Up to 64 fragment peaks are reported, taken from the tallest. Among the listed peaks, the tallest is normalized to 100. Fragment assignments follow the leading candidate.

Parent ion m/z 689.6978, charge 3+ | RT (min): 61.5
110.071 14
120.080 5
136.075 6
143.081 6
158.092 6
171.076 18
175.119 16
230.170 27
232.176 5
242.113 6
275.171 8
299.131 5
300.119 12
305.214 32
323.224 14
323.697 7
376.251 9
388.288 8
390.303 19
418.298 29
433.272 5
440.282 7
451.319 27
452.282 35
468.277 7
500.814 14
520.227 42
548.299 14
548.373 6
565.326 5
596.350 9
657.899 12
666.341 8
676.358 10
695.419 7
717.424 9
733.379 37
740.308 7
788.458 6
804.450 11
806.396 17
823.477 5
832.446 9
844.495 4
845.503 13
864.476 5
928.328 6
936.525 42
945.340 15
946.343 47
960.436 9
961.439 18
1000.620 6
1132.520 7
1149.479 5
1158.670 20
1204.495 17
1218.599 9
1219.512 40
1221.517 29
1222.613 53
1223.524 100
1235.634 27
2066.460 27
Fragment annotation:
158.09,y1-NH3
175.12,y1
305.21,tag ion
376.25,b1
433.27,b2
548.30,b3
596.35,y6
676.36,b4
695.42,y7
733.38,b5
804.45,a6
823.48,y9
832.45,b6
936.53,y10
1218.60,y13-NH3
1235.63,y13
Best candidate: [TMTpro]-AGDQGVP[Oxidation]GEP[Oxidation]GAVGPLGPR - moderate

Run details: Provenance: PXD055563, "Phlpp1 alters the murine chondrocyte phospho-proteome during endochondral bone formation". Organism of origin: Mus musculus. Sample conditions: material: chondrocytes; extract: total protein (unenriched); fraction: 05. The protease used was trypsin. Measured on Orbitrap Fusion Lumos.